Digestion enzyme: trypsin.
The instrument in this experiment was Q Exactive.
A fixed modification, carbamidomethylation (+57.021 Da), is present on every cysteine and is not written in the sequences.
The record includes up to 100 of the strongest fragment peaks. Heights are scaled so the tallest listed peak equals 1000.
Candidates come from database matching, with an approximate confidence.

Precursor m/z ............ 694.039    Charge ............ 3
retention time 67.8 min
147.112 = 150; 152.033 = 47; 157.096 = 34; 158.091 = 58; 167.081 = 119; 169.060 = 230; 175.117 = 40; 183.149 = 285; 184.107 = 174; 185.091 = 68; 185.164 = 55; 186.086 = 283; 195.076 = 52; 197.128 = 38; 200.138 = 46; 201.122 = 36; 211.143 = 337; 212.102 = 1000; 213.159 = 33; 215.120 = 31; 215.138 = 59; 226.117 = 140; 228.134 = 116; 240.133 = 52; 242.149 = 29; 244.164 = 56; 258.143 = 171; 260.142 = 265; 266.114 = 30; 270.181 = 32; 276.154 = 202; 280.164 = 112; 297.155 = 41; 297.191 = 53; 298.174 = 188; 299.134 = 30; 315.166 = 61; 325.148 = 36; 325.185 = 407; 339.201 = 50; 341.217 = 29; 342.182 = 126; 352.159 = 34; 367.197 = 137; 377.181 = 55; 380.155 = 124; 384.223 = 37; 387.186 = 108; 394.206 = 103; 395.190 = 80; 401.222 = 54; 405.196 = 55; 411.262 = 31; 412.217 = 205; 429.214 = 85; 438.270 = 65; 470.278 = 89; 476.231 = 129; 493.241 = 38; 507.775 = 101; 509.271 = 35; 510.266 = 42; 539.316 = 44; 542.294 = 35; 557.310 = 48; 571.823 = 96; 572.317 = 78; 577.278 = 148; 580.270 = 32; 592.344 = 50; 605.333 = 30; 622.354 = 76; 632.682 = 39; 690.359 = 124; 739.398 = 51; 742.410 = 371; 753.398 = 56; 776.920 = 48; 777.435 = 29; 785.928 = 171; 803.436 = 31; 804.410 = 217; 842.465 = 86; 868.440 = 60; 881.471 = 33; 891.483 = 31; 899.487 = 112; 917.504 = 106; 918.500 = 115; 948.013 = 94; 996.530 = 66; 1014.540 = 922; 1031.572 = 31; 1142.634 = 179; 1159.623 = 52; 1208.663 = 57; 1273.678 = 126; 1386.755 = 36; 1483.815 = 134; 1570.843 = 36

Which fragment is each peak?
147.112 is y1 | 157.096 is internal SP-CO | 158.091 is a2 | 167.081 is internal SP-H2O | 169.060 is b2-NH3 | 183.149 is internal PL-CO | 184.107 is internal NP-CO | 185.091 is internal SP | 186.086 is b2 | 197.128 is internal LT-H2O | 200.138 is internal NL-CO | 201.122 is internal LS | 211.143 is internal PL | 212.102 is internal NP | 215.138 is internal LT | 228.134 is internal NL | 258.143 is y2-H2O | 260.142 is internal MK | 266.114 is b3-NH3 | 276.154 is y2 | 280.164 is internal LSP-H2O | 297.155 is internal NLS-H2O | 298.174 is internal LSP | 315.166 is internal NLS | 325.185 is internal PNL | 341.217 is internal LNL | 342.182 is internal PLM | 380.155 is b4-NH3 | 387.186 is y3-H2O | 405.196 is y3 | 412.217 is internal PNLS | 429.214 is internal SPLM | 438.270 is internal PLNL | 470.278 is internal PLMK | 476.231 is y4 | 493.241 is b5-NH3 | 507.775 is y9++ | 509.271 is internal PNLSP | 510.266 is b5 | 539.316 is internal PLNLT | 571.823 is y10++ | 577.278 is y5 | 580.270 is b6-NH3 | 622.354 is internal PNLSPL | 690.359 is y6 | 742.410 is y13++ | 776.920 is y14-H2O++ | 785.928 is y14++ | 804.410 is y7 | 842.465 is y15++ | 899.487 is y16++ | 948.013 is y17++ | 996.530 is y9-H2O | 1014.540 is y9 | 1142.634 is y10 | 1273.678 is y11 | 1386.755 is y12 | 1483.815 is y13 | 1570.843 is y14

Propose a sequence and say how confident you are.
ANPNLSPLMKPLNLTAEEK
Match confidence: very high, 99%
Lower-ranked matches: n/a

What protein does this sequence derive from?
Methylamine utilization protein MauG (ccA1, A0A0K2G8U7), residues 289 to 307.